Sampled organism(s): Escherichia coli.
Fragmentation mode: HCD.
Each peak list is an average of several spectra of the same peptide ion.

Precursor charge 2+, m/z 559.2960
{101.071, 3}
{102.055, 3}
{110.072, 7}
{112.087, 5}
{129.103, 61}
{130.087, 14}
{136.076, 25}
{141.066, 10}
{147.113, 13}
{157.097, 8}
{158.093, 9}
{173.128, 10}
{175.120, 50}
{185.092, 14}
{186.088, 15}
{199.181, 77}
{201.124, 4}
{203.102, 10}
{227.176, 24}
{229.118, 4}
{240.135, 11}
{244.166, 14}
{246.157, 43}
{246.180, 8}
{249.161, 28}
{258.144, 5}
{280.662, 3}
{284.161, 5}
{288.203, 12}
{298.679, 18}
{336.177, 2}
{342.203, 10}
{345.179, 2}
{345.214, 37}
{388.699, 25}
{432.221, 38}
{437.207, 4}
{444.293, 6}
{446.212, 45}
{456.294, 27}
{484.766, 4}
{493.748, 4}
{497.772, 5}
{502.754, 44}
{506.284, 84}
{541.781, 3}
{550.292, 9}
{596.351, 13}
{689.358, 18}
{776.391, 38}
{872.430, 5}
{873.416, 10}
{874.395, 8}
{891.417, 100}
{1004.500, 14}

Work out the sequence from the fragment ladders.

The precursor is at m/z 559.2960, its charge is 2+, and its neutral mass is 1116.577 Da.

Start at 19.018 (water plus a proton) and follow the y series from the C-terminus:
y1 175.120: +156.102 = R
y2 246.157: +71.037 = A
y 432.221: +186.064 = maybe W, or A + D, or E + G; order not shown
y 689.358: +257.137 = maybe E + K, or R + T; order not shown
y 776.391: +87.033 = S
y 891.417: +115.026 = D
y 1004.500: +113.083 = L/I
Going from the last y ion to the whole peptide (MH+): 113.08 = L/I

For the b series, read from the N-terminus and start from a proton (1.007):
b2 227.176: +226.169 = tentatively L/I + L/I
b3 342.203: +115.027 = D
b 872.430: +530.227 = unidentified residues
Between the last b ion and the whole peptide (MH+ - H2O): 227.14 = maybe A + R, or K + V, or L/I + N, or Q + V; order not shown

Reading, N- to C-terminus: LLDS[257.137][186.064]AR (unresolved stretches are given as masses). Each L may be isoleucine.

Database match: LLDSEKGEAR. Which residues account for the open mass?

EK accounts for the 257.137 gap (calc. 257.138).
GE accounts for the 186.064 gap (calc. 186.064).
The peptide's calculated mass is 1116.578 Da.

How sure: 99%
Explained peaks: 102.06 -> imm. E, 112.09 -> imm. R-NH3, 158.09 -> y1-NH3, 175.12 -> y1, 199.18 -> a2, 201.12 -> internal LD-CO, 227.18 -> b2, 229.12 -> internal LD, 240.14 -> internal EK-H2O, 246.16 -> y2, 258.14 -> internal EK, 280.66 -> y5++, 336.18 -> y6-H2O++, 342.20 -> b3, 345.18 -> y6++, 388.70 -> y7++, 432.22 -> y4, 437.21 -> y8-H2O++, 446.21 -> y8++, 493.75 -> y9-H2O++, 502.75 -> y9++, 550.29 -> p-H2O++, 689.36 -> y6, 776.39 -> y7, 872.43 -> b8, 874.40 -> y8-NH3, 891.42 -> y8, 1004.50 -> y9